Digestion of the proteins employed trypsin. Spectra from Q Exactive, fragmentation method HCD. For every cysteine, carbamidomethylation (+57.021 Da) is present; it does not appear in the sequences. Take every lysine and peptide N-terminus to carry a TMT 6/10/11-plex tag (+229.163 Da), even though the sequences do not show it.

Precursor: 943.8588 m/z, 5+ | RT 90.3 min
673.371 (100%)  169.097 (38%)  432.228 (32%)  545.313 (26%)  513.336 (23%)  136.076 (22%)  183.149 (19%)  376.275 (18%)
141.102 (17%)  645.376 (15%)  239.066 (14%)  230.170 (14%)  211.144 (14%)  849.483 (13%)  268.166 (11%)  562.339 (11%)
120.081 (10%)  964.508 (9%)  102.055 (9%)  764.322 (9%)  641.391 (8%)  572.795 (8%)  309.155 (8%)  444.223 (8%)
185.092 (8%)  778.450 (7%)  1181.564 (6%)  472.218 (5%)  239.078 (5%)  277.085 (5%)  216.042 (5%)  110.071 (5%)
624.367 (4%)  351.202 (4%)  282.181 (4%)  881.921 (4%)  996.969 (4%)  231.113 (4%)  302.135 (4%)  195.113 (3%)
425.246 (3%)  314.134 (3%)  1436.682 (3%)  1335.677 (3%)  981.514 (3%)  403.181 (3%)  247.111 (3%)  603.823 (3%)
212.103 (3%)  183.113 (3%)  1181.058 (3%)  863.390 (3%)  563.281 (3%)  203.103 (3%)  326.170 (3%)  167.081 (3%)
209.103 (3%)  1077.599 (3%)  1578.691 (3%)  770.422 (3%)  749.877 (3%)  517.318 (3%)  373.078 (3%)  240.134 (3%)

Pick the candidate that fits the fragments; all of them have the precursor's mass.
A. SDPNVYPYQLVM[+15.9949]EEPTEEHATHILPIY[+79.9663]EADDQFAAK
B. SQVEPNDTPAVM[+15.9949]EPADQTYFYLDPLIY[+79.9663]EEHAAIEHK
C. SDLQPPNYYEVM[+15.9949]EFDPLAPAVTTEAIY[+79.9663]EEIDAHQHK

Answer: C
b and y ion matches: 2 for A, 4 for B and 20 for C.

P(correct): 0.85
Alternatives: SDLQPPNYYEVM[+15.9949]EFDPLAPAVTT[+79.9663]EAIYEEIDAHQHK: 0.05
Matched peaks for the first candidate: 102.055 imm E; 110.071 imm H; 120.081 imm F; 136.076 imm Y; 141.102 internal AP-CO; 169.097 internal AP; 183.149 internal PL-CO; 185.092 internal TT-H2O; 195.113 internal PP; 203.103 internal TT; 209.103 internal AH; 211.144 internal PL; 212.103 internal PN; 216.042 imm Y(ph); 230.170 whole tag; 240.134 internal APA; 247.111 internal VM[+15.9949]; 268.166 internal PAV; 277.085 internal M[+15.9949]E; 282.181 internal PLA; 302.135 internal TEA; 309.155 internal PPN; 326.170 internal DPL; 373.078 internal Y[+79.9663]E; 376.275 y1; 403.181 internal HQH; 425.246 y5²⁺; 432.228 b2; 472.218 internal PPNY; 513.336 y2; 517.318 a3; 545.313 b3; 603.823 y8²⁺; 624.367 y3-NH3; 641.391 y3; 645.376 a4; 673.371 b4; 764.322 internal PPNYYE; 770.422 b5; 778.450 y4; 849.483 y5; 881.921 y12²⁺; 964.508 y6; 981.514 b7; 996.969 y14²⁺; 1077.599 y7; 1181.058 y18²⁺; 1181.564 y18²⁺ isotope; 1335.677 y9; 1436.682 b10; 1578.691 y10